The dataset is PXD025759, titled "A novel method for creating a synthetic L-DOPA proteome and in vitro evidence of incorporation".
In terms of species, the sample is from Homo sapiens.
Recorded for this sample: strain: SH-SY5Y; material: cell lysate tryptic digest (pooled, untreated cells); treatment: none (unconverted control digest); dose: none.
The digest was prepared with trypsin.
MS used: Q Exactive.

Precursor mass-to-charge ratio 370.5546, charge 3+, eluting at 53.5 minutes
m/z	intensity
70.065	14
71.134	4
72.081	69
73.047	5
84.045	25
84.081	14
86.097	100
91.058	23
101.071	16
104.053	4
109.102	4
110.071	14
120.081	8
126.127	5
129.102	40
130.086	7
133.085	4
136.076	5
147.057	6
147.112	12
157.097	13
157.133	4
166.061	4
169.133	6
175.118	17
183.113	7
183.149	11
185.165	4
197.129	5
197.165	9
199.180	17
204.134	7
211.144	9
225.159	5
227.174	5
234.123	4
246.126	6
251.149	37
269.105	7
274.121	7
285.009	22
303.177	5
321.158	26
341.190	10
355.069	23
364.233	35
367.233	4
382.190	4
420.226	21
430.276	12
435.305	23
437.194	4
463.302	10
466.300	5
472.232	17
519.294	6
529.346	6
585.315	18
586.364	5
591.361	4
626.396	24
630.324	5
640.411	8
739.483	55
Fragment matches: imm(V) = 72.081, imm(Q-NH3) = 84.045, imm(K-NH3) = 84.081, imm(L/I) = 86.097, imm(Q) = 101.071, imm(H) = 110.071, y1-H2O = 129.102, y1-NH3 = 130.086, y1 = 147.112, b2 = 251.149, y2 = 321.158, b3 = 364.233, y3 = 420.226, a4 = 435.305, b4 = 463.302, y4 = 519.294, b5 = 591.361, y5-NH3 = 630.324
Candidate: LHIVQVVC(pam)K
Certainty: 0.99
Mods: propionamide on C8; Chemical formula: C50H88N14O12S; Calculated monoisotopic mass: 1108.6427 Da; Mass error: -0.6 ppm; Matched intensity: 51%; Bond coverage: 7 of 8; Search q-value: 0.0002; Taxon: Homo sapiens; Order not fixed by the main ion series: L1-H2